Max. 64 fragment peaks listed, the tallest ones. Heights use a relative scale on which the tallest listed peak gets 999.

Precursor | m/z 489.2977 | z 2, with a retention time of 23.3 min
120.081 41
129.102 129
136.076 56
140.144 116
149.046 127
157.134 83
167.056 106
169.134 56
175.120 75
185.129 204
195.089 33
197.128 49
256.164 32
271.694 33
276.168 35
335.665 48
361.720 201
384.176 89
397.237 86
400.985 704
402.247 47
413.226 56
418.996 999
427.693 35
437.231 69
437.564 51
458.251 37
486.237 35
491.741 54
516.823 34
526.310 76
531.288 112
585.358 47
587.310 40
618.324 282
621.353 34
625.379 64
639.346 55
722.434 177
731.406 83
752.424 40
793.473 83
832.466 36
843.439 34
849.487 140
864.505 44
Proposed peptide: LAAPVLHTR (99%)
Bond coverage: 8 of 8
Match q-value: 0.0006
Residues whose order the peaks leave open: none
Fragment annotation:
175.120 → y1
276.168 → y2
413.226 → y3
526.310 → y4
625.379 → y5
722.434 → y6
361.720 → y6++
793.473 → y7
397.237 → y7++
864.505 → y8
185.129 → b2
256.164 → b3
402.247 → b8++
157.134 → a2

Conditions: Digestion of the proteins employed trypsin. Peptides were fragmented with HCD and the spectra were recorded on LTQ Orbitrap Elite.